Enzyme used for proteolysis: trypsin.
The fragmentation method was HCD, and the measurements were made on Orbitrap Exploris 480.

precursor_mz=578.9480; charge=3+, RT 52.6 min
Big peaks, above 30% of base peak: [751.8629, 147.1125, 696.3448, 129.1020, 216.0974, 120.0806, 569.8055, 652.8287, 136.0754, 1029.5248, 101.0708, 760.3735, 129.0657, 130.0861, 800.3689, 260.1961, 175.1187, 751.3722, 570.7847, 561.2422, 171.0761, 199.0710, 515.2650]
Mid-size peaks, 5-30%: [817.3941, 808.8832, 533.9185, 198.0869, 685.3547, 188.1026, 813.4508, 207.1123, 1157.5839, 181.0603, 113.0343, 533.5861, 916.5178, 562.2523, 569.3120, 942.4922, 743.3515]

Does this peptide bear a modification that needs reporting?
None.

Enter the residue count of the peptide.
A total of 14 residues.

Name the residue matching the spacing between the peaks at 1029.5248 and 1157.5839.
The spacing comes out at 128.0591. That corresponds to glutamine (Q), residue mass 128.0586.

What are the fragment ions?
751.8629 (y(12)-NH3++) | 147.1125 (y(1)) | 696.3448 (y(11)++) | 129.1020 (y(1)-H2O) | 216.0974 (b(2)) | 120.0806 (F immonium) | 652.8287 (y(10)++) | 136.0754 (Y immonium) | 1029.5248 (y(8)) | 101.0708 (Q immonium) | 760.3735 (y(12)++) | 130.0861 (y(1)-NH3) | 260.1961 (y(2)) | 751.3722 (y(12)-H2O++) | 570.7847 (y(9)-NH3++) | 199.0710 (b(2)-NH3) | 515.2650 (y(8)++) | 817.3941 (y(13)++) | 808.8832 (y(13)-NH3++) | 198.0869 (b(2)-H2O) | 685.3547 (y(5)) | 188.1026 (a(2)) | 813.4508 (y(6)) | 1157.5839 (y(9)) | 942.4922 (y(7))

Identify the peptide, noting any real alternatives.
  TNQSFQSEKDFYIK (secure)